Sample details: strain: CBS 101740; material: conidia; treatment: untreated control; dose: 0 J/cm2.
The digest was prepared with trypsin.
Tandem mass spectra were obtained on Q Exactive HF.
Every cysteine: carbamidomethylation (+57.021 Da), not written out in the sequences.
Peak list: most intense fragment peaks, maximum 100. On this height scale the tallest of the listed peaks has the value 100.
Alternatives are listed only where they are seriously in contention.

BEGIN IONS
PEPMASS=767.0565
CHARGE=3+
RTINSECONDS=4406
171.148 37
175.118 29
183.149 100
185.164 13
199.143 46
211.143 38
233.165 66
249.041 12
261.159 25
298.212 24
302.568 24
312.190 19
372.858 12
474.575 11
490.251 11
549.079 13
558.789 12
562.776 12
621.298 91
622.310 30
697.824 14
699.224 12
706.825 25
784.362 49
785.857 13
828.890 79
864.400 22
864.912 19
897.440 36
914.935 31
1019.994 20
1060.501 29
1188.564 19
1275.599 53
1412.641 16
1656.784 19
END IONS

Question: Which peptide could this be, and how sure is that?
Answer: FLPITAPFHSQYLYPAYDR
Confidence: near certain, 99%

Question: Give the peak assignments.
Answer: int LP-CO 183.149 | y5 621.298 | y13++ 828.890 | a2 233.165 | y10 1275.599 | y6 784.362 | int LP 211.143 | y7 897.440 | y15++ 914.935 | y8 1060.501 | y1 175.118 | y11++ 706.825 | b2 261.159 | y14++ 864.400 | y17++ 1019.994 | y13 1656.784 | int PIT 312.190 | y9 1188.564 | y11 1412.641 | y11-H2O++ 697.824

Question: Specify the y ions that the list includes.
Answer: y1, y5, y6, y7, y8, y9, y10, y11, y13, y14, y15 and y17.

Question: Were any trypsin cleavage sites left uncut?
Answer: No, none.

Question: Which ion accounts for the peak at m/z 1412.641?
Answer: That's y11 at m/z 1412.641, in other words the last 11 residues (HSQYLYPAYDR), charge 1+.

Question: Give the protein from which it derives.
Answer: Fatty acid synthase subunit beta (ASPBRDRAFT_194025, A0A1L9UV02), residues 432 to 450.